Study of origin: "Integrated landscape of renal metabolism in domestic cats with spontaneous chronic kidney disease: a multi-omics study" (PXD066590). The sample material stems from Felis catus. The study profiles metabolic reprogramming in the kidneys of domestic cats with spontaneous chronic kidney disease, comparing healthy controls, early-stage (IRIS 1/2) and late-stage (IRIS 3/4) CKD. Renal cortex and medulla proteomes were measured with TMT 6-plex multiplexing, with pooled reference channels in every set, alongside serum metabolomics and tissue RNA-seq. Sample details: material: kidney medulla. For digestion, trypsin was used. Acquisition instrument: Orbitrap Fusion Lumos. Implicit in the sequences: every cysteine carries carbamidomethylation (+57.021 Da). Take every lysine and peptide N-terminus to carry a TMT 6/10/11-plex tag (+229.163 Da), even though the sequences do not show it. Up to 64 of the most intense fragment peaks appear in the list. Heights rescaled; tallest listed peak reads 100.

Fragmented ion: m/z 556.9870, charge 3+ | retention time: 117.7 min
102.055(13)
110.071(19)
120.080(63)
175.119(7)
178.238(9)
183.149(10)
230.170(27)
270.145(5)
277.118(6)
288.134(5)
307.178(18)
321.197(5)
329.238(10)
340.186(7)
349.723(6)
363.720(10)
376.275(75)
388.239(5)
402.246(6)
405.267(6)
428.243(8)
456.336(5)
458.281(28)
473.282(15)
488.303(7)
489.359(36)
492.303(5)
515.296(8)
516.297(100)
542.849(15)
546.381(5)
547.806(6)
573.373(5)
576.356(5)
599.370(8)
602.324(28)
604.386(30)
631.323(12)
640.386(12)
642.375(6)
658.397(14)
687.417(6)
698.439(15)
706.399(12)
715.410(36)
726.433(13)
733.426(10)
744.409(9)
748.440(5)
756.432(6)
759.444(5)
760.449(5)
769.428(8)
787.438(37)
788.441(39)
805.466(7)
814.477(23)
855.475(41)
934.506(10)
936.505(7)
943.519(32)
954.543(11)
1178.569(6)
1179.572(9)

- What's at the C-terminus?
  Residue: arginine (R).

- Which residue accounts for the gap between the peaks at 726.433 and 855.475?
  Taking the difference yields 129.042, in agreement with glutamate (E), residue mass 129.043.

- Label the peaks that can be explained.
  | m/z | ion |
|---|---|
| 102.06 | E immonium |
| 175.12 | y1 |
| 230.17 | intact tag |
| 340.19 | PLE internal |
| 388.24 | b2 |
| 402.25 | y3 |
| 473.28 | y4 |
| 488.30 | a3 |
| 516.30 | b3 |
| 602.32 | y5 |
| 698.44 | a5 |
| 715.41 | y6 |
| 726.43 | b5 |
| 814.48 | y7 |
| 855.48 | b6 |
| 943.52 | y8 |
| 954.54 | b7 |

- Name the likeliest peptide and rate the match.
  GTQPLEVLEAVQR (99%)